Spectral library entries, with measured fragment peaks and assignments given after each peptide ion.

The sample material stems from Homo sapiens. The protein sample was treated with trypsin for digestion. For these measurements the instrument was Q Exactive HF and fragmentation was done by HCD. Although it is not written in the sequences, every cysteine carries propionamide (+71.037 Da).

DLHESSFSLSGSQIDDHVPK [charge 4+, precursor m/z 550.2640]
173.128 <425>
201.122 <230> [a2]
216.098 <132> [internal SQ]
226.154 <203> [y2-H2O]
229.099 <130>
233.163 <125>
244.165 <1000> [y2]
258.161 <211>
267.108 <121> [internal HE]
343.232 <134> [y3]
366.175 <400> [b3]
368.119 <225> [internal DDH]
400.254 <441>
467.181 <220>
467.733 <155> [y8-NH3++]
495.219 <358> [b4]
519.762 <144> [y9++]
548.274 <211> [y10++]
564.240 <152> [b5-H2O]
580.271 <296>
582.250 <238> [b5]
591.788 <528> [y11++]
592.298 <352>
633.258 <247>
651.267 <464> [b6-H2O]
661.352 <148>
669.281 <272> [b6]
682.388 <203>
686.404 <217>
710.344 <415> [y6]
798.339 <242> [b7-H2O]
816.351 <171> [b7]
823.433 <382> [y7]
840.346 <193>
852.378 <139>
877.417 <129>
885.370 <547> [b8-H2O]
903.382 <284> [b8]
939.413 <245>
964.525 <131>
Match confidence: 99%

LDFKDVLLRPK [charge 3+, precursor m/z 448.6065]
110.071 <132>
120.081 <392> [Imm-F]
129.102 <1000> [y1-H2O]
130.086 <67> [y1-NH3]
136.075 <107>
147.112 <105> [y1]
155.154 <161>
157.133 <54>
171.149 <77>
173.129 <53>
175.119 <77>
183.113 <120>
183.149 <202>
201.123 <349> [a2]
211.144 <57>
217.137 <56>
229.118 <226> [b2]
235.107 <104>
244.165 <113> [y2]
253.165 <70>
270.191 <67> [internal LR]
276.170 <59> [internal FK]
362.023 <58>
385.252 <86>
391.196 <72> [internal DFK]
400.266 <105> [y3]
462.270 <57>
484.816 <132> [y8++]
490.266 <54> [internal FKDV]
506.221 <69> [internal DFKD]
513.350 <454> [y4]
535.262 <117>
558.350 <129> [y9++]
605.291 <56>
615.861 <136> [y10++]
619.303 <53> [b5]
626.433 <304> [y5]
718.378 <102> [b6]
725.502 <185> [y6]
840.527 <389> [y7]
Match confidence: 99%

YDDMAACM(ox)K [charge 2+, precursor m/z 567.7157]
84.045 <49>
84.081 <258> [Imm-K-NH3]
86.096 <225>
88.039 <30> [Imm-D]
91.054 <36>
101.071 <39>
102.055 <30>
104.053 <36> [Imm-M]
110.071 <104>
112.087 <38>
119.048 <38>
120.080 <53>
126.055 <30>
129.102 <291> [y1-H2O]
130.086 <51> [y1-NH3]
136.075 <1000> [Imm-Y]
147.112 <103> [y1]
154.919 <30>
159.076 <30>
173.127 <33>
175.117 <151>
216.133 <30>
226.117 <30>
230.150 <35> [y2-CH4SO]
233.091 <122>
251.101 <169> [a2]
279.096 <88> [b2]
294.148 <37> [y2]
394.121 <160> [b3]
404.194 <97> [y3-CH4SO]
468.190 <114> [y3]
475.230 <77> [y4-CH4SO]
539.230 <76> [y4]
546.268 <137> [y5-CH4SO]
610.262 <101> [y5]
675.344 <30>
677.301 <33>
792.328 <83> [y7-CH4SO]
967.360 <30>
1000.792 <34>
Match confidence: 99%